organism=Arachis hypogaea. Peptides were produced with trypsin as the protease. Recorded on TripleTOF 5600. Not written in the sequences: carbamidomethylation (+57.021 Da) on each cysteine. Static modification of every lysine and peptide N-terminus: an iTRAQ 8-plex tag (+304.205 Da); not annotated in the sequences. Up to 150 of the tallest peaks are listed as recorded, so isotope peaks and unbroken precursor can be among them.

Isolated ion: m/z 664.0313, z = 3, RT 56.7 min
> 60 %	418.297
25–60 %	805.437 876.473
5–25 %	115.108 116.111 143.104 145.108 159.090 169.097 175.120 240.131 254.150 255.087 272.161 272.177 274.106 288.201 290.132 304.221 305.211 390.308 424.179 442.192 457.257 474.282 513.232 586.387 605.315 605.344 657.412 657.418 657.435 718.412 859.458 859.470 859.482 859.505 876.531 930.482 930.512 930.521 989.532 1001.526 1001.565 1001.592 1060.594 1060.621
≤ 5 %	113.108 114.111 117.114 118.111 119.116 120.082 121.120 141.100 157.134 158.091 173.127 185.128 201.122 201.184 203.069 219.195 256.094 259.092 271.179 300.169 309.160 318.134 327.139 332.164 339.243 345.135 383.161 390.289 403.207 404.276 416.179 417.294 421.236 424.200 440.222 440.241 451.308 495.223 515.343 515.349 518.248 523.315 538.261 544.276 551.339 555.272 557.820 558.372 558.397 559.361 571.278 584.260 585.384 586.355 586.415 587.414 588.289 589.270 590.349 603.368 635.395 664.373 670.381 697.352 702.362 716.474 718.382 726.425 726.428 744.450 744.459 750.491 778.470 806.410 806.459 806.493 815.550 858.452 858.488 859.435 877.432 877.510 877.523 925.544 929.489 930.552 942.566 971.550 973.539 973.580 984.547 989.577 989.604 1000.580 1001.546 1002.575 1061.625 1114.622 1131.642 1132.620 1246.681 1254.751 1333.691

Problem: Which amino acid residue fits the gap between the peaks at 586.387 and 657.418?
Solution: The gap comes to 71.031. The residue that fits is alanine (A), residue mass 71.037.

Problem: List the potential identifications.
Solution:
- LPAASDAALASLMWIR, almost certain, 99%

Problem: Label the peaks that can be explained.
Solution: 113.108: tag reporter; 114.111: tag reporter; 115.108: tag reporter; 116.111: tag reporter; 117.114: tag reporter; 118.111: tag reporter; 119.116: tag reporter; 121.120: tag reporter; 141.100: internal PA-CO; 157.134: internal AL-CO; 158.091: y1-NH3; 159.090: W immonium; 169.097: internal PA; 173.127: internal SL-CO; 175.120: y1; 185.128: internal AL; 201.122: internal SL; 254.150: internal LAS-H2O; 271.179: y2-NH3; 272.161: internal LAS; 272.177: internal WI-CO; 288.201: y2; 300.169: internal WI; 305.211: whole tag; 332.164: internal SLM; 390.308: a1; 418.297: b1; 442.192: internal PAASD; 457.257: y3-NH3; 474.282: y3; 513.232: internal PAASDA; 515.349: b2; 558.397: a3; 586.387: b3; 588.289: y4-NH3; 605.315: y4; 657.418: b4; 718.412: y5; 744.459: b5; 805.437: y6; 858.452: y7-H2O; 859.458: y7-NH3; 859.482: b6; 876.473: y7; 930.521: b7; 971.550: y8-H2O; 989.577: y8; 1001.565: b8; 1002.575: b8 13C; 1060.594: y9; 1114.622: b9; 1131.642: y10; 1246.681: y11; 1333.691: y12

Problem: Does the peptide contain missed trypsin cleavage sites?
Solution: No missed cleavages.